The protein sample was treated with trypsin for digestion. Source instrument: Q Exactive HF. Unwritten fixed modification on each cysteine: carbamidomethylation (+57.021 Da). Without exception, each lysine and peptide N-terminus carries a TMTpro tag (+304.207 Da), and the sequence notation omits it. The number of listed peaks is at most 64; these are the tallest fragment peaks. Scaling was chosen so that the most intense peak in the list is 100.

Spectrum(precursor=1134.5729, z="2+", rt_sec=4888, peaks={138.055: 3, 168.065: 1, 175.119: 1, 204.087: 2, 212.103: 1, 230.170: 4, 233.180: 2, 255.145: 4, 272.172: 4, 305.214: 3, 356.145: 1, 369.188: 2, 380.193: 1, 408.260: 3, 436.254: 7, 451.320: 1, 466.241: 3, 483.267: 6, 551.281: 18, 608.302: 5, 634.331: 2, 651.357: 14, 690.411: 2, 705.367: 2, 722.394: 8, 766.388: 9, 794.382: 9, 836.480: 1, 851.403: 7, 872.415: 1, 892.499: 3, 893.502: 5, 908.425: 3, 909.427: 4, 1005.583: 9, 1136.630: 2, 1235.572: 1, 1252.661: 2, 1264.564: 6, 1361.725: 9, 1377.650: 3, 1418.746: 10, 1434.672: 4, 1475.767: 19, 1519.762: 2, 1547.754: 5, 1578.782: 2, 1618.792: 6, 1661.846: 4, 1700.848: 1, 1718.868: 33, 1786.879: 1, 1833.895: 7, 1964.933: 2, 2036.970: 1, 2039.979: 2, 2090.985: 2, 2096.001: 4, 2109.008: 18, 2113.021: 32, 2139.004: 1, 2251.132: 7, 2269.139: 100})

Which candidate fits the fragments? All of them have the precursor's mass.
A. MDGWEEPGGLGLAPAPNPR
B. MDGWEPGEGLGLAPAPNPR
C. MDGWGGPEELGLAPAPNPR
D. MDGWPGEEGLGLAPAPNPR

MDGWGGPEELGLAPAPNPR, choice C. Matched b and y fragment ions: 11 for A, 11 for B, 13 for C and 11 for D.

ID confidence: 99%
Peak identities: 551.281 is b2, 651.357 is y6, 1005.583 is y10, 794.382 is b4, 766.388 is a4, 722.394 is y7, 436.254 is b1, 851.403 is b5, 483.267 is y4, 608.302 is b3, 272.172 is y2, 255.145 is y2-17, 305.214 is whole tag, 892.499 is y9, 908.425 is b6, 466.241 is y4-17, 408.260 is a1, 634.331 is y6-17, 705.367 is y7-17, 369.188 is y3-17, 175.119 is y1, 356.145 is int. PEE, 212.103 is int. GGP, 380.193 is int. PAPN, 1700.848 is y17-17